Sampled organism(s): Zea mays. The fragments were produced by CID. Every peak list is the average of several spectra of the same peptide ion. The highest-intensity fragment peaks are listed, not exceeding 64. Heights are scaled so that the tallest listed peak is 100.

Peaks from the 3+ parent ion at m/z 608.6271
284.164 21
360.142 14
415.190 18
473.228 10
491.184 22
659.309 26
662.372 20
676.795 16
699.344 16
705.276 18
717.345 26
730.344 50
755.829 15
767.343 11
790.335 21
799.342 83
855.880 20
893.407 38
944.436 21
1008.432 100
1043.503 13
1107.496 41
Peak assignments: 284.16 [y2] | 659.31 [y5] | 730.34 [y6] | 893.41 [y7] | 1008.43 [y8] | 1107.50 [y9] | 676.80 [y11(2+)] | 755.83 [y13(2+)] | 799.34 [y14(2+)] | 855.88 [y15(2+)] | 717.35 [b7] | 944.44 [y8-CH4SO] | 1043.50 [y9-CH4SO] | 767.34 [y14-CH4SO(2+)] | 790.34 [y14-H2O(2+)] | 699.34 [b7-H2O] | 360.14 [int. SGTN]
Best match: LLSGTNMVDYAM[+15.9949]DIHK
Certainty: 99%
Modifications: oxidation on M12 | Backbone bonds with an ion: 10 of 15